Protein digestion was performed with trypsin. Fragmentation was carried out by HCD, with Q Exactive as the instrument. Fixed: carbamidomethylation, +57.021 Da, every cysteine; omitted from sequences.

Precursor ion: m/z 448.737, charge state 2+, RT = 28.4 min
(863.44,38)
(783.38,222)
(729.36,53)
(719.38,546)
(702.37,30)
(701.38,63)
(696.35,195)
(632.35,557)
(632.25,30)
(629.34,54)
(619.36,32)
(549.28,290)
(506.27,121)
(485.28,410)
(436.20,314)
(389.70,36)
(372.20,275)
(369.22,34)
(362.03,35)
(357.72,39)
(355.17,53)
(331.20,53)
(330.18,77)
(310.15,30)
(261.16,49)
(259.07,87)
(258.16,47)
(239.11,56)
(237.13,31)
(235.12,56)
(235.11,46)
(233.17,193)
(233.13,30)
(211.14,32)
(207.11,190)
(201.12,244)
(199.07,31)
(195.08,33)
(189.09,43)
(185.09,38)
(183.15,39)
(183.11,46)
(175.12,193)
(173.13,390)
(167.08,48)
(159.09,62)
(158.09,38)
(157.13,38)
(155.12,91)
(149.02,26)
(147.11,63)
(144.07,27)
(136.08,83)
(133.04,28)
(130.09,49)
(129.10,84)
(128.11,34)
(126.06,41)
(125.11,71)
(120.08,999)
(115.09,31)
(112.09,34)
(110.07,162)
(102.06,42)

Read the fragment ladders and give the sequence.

Precursor m/z 448.737 at 2+ works out to 895.459 Da neutral mass.

The y ladder begins at 19.018 (water plus a proton) and is read from the C-terminus:
y1 175.12: +156.10 = R
y3 436.20: +261.08 = a gap (could be C(+57.02) + T, or M(+15.99) + N, in either order)
y4 549.28: +113.08 = L/I
y5 696.35: +147.07 = F
y6 783.38: +87.03 = S
From the last y ion to the intact peptide (MH+): 113.09 = L/I

So far the sequence reads LSFL(261.08 Da)R, with masses in place of the unread parts. Leu and Ile weigh the same, so both are written L.

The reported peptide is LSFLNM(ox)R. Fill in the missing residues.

NM(ox) accounts for the 261.08 gap (calc. 261.078).
Total: 895.459 Da calculated, 895.459 Da from the precursor.

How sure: confident
Ions assigned: 112.09 [imm(R-NH3)] | 120.08 [imm(F)] | 158.09 [y_1-NH3] | 173.13 [a_2] | 175.12 [y_1] | 183.11 [b_2-H2O] | 201.12 [b_2] | 207.11 [int SF-CO] | 233.17 [int FL-CO] | 235.11 [int SF] | 258.16 [y_2-CH4SO] | 261.16 [int FL] | 330.18 [b_3-H2O] | 372.20 [y_3-CH4SO] | 436.20 [y_3] | 485.28 [y_4-CH4SO] | 549.28 [y_4] | 632.35 [y_5-CH4SO] | 696.35 [y_5] | 719.38 [y_6-CH4SO] | 783.38 [y_6]